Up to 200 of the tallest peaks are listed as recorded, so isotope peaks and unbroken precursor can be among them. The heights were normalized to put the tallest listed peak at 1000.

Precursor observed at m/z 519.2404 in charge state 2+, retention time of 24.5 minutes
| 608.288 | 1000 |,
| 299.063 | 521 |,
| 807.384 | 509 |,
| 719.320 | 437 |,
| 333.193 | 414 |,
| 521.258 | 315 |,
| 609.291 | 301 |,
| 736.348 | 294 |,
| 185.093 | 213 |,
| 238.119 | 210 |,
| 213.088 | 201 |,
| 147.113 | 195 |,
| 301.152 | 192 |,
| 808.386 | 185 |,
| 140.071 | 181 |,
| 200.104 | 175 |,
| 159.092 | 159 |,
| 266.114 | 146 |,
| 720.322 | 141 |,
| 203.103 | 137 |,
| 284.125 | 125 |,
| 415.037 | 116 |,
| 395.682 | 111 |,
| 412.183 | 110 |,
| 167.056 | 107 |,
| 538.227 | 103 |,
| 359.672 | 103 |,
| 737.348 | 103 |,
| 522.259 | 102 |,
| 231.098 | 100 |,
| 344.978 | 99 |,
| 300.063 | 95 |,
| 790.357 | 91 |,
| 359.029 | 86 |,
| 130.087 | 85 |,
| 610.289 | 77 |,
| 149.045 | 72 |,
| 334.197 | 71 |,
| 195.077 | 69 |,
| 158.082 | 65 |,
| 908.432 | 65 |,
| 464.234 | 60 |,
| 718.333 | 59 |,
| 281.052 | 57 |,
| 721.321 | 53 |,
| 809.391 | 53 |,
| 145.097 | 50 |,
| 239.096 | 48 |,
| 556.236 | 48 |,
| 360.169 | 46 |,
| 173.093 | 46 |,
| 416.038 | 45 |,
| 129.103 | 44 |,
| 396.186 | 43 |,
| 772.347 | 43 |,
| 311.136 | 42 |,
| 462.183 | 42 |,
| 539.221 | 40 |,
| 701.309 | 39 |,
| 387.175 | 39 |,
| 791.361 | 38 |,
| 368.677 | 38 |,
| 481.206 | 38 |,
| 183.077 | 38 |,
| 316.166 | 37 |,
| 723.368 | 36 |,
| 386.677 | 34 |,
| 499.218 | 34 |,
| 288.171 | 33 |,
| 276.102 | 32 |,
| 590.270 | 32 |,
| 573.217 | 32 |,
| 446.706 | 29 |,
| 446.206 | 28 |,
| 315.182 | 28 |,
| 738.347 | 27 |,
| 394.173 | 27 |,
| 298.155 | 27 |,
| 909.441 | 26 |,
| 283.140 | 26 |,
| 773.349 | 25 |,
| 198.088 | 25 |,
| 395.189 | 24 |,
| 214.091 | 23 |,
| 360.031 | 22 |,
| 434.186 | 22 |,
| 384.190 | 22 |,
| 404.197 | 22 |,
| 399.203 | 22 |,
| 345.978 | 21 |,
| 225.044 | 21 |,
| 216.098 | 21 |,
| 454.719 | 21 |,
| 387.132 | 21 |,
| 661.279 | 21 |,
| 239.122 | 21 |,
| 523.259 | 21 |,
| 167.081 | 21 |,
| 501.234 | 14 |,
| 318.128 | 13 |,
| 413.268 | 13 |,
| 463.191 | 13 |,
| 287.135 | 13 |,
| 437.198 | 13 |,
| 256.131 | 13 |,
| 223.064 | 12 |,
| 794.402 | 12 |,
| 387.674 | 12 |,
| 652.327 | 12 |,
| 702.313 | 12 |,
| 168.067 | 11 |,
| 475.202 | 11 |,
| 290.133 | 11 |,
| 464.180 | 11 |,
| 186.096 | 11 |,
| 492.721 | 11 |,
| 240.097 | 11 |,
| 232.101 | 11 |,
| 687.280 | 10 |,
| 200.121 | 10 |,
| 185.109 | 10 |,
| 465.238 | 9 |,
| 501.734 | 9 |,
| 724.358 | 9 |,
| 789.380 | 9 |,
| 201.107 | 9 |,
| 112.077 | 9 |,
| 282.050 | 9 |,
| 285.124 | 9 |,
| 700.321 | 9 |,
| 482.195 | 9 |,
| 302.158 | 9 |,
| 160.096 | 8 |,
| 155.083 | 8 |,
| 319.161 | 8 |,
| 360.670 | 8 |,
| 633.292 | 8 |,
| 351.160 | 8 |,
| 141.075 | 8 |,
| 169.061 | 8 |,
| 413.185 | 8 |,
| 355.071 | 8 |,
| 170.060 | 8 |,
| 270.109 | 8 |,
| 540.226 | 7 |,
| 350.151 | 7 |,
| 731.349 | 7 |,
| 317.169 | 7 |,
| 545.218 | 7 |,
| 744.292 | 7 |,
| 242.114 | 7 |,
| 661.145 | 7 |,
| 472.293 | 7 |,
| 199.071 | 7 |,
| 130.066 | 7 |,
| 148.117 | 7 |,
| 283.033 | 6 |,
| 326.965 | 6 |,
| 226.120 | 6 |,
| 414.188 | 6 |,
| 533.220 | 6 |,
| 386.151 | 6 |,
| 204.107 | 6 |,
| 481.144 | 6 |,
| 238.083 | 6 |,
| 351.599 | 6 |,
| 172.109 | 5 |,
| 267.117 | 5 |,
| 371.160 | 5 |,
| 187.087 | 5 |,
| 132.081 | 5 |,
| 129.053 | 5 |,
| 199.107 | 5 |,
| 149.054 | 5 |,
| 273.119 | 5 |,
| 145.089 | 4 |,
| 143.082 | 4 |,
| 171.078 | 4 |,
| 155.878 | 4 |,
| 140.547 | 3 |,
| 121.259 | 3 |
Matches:
1) ETAQSGMWK, confident, 99%
Calculated mass: 1036.4648 Da | Error: +1.4 ppm | Protein: Aspartate beta-hydroxylase domain-containing protein 1 (ASPHD1, Q5U4P2) | Position in protein: 19-27 | Protein's organism: Homo sapiens | Neutral mass: 1036.466 Da | Order taken from the database: none
Annotated peaks: 147.11: y1, 333.19: y2, 464.23: y3, 521.26: y4, 608.29: y5, 736.35: y6, 368.68: y6 2+, 807.38: y7, 404.20: y7 2+, 908.43: y8, 454.72: y8 2+, 231.10: b2, 129.10: y1-H2O, 130.09: y1-NH3, 315.18: y2-H2O, 316.17: y2-NH3, 718.33: y6-H2O, 719.32: y6-NH3, 359.67: y6-H2O 2+, 789.38: y7-H2O, 790.36: y7-NH3, 395.19: y7-H2O 2+, 395.68: y7-NH3 2+, 446.21: y8-NH3 2+, 213.09: b2-H2O, 284.13: b3-H2O, 412.18: b4-H2O, 499.22: b5-H2O, 556.24: b6-H2O, 687.28: b7-H2O, 203.10: a2, 145.10: TA-CO internal, 155.08: TA-H2O internal, 172.11: AQ-CO internal, 173.09: TA internal, 198.09: QS-H2O internal, 200.10: AQ internal, 216.10: QS internal, 273.12: QSG internal, 276.10: SGM internal, 283.14: TAQ-H2O internal, 287.14: AQS internal, 290.13: MW-CO internal, 301.15: TAQ internal, 318.13: MW internal, 462.18: SGMW internal, 159.09: imm(W), 148.12: y1 isotope, 160.10: imm(W) isotope, 201.11: AQ internal isotope, 204.11: a2 isotope, 214.09: b2-H2O isotope, 232.10: b2 isotope, 302.16: TAQ internal isotope, 317.17: y2-NH3 isotope, 334.20: y2 isotope, 360.17: y6-H2O 2+ isotope, 360.67: y6-H2O 2+ 2nd isotope, 396.19: y7-NH3 2+ isotope, 413.19: b4-H2O isotope, 446.71: y8-NH3 2+ isotope, 463.19: SGMW internal isotope, 465.24: y3 isotope, 522.26: y4 isotope, 523.26: y4 2nd isotope, 609.29: y5 isotope, 610.29: y5 2nd isotope, 720.32: y6-NH3 isotope, 721.32: y6-NH3 2nd isotope, 737.35: y6 isotope, 738.35: y6 2nd isotope, 791.36: y7-NH3 isotope, 808.39: y7 isotope, 809.39: y7 2nd isotope, 909.44: y8 isotope

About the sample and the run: Biological source: Homo sapiens. The proteins were cleaved with trypsin. Fragmentation type: HCD.